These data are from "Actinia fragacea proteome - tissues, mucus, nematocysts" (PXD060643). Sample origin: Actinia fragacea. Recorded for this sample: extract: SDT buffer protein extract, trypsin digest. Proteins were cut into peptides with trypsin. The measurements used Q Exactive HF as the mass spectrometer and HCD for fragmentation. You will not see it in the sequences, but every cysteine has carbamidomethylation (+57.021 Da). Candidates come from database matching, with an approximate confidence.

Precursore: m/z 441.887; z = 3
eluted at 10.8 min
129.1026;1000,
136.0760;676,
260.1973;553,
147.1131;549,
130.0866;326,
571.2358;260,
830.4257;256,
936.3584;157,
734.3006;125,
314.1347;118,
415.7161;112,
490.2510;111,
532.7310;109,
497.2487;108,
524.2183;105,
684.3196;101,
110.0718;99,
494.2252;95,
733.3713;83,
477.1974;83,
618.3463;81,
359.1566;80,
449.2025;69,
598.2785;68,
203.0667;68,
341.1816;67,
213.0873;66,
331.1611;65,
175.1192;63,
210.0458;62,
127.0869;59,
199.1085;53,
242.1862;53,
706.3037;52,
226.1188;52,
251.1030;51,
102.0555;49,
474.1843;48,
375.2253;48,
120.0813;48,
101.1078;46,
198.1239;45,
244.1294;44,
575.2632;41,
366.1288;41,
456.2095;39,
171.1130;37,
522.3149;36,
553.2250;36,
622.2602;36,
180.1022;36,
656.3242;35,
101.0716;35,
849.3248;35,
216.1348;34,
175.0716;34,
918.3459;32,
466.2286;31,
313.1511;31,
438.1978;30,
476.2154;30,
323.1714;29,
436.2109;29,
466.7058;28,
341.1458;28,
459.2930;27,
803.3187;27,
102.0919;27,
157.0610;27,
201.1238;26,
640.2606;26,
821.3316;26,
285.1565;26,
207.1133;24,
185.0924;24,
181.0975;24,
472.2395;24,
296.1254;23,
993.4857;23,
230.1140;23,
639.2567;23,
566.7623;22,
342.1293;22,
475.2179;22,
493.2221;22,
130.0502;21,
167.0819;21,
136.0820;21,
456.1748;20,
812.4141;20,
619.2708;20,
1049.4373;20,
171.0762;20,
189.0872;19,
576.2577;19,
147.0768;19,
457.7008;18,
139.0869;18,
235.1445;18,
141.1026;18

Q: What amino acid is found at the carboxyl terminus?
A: Lysine, symbol K.

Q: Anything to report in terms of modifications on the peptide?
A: Yes, report deamidation on N6.

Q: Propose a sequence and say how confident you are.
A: KSDYPN(+0.98)KDDIK (confidence 99%)

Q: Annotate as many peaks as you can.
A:
101.11 → a1
129.10 → y1-H2O
130.09 → y1-NH3
136.08 → imm(Y)
147.11 → y1
175.07 → internal-SD-CO
185.09 → internal-PN(+0.98)-CO
198.12 → b2-H2O
199.11 → b2-NH3
203.07 → internal-SD
213.09 → internal-PN(+0.98)
216.13 → b2
242.19 → y2-H2O
244.13 → internal-N(+0.98)K
260.20 → y2
313.15 → b3-H2O
314.13 → b3-NH3
331.16 → b3
341.18 → internal-PN(+0.98)K
359.16 → internal-N(+0.98)KD
366.13 → internal-SDY
375.23 → y3
415.72 → y7^2
436.21 → precursor-NH3^3
456.21 → internal-PN(+0.98)KD
466.23 → a4
466.71 → b8-NH3^2
472.24 → y4-H2O
474.18 → internal-N(+0.98)KDD
475.22 → b8^2
476.22 → b4-H2O
477.20 → b4-NH3
490.25 → y4
494.23 → b4
497.25 → y8^2
524.22 → b9-NH3^2
532.73 → b9^2
571.24 → internal-PN(+0.98)KDD
598.28 → y10^2
618.35 → y5
684.32 → internal-PN(+0.98)KDDI
706.30 → b6
733.37 → y6
812.41 → y7-H2O
830.43 → y7
993.49 → y8

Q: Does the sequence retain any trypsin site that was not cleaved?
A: 2, after K1 and K7.

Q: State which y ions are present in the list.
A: y1, y2, y3, y4, y5, y6, y7, y8 and y10.